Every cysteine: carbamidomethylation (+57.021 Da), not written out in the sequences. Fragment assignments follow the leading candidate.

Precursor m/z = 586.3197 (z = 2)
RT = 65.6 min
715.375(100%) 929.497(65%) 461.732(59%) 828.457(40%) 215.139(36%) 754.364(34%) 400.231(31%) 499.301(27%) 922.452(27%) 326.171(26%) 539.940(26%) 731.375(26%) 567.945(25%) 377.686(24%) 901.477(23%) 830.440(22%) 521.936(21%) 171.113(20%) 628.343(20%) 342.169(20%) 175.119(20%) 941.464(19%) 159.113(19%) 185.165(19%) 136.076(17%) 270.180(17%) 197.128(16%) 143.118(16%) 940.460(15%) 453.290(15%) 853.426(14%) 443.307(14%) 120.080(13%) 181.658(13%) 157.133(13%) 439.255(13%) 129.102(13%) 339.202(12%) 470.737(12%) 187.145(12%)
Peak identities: 175.119 is y1 +R, 400.231 is y4 +GAP, 499.301 is y5 +V, 628.343 is y6 +E, 715.375 is y7 +S, 828.457 is y8 +I, 326.171 is b3-H2O, 439.255 is b4-H2O, 215.139 is a2
Likeliest peptide: ELTISEVGAPR (0.99)
Molecular formula: C50H86N14O18; Calculated monoisotopic mass: 1170.6245 Da; Mass error: +0.3 ppm; Share of listed intensity explained: 32%; Bond coverage: 6 of 10; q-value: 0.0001; Protein's organism: Mycobacterium tuberculosis; Precursor neutral mass: 1170.625 Da; Stretches of unproven order: E1-T3, G8-P10
Probably co-isolated: VAVAVDEIAAGR [z=2] - 171.113 is b2, 270.180 is b3, 731.375 is y7, 830.440 is y8, 901.477 is y9

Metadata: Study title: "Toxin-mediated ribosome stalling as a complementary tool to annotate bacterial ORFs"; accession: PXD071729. Sample: Mycobacterium tuberculosis H37Rv. For digestion, trypsin was used. Spectra were acquired on Orbitrap Eclipse.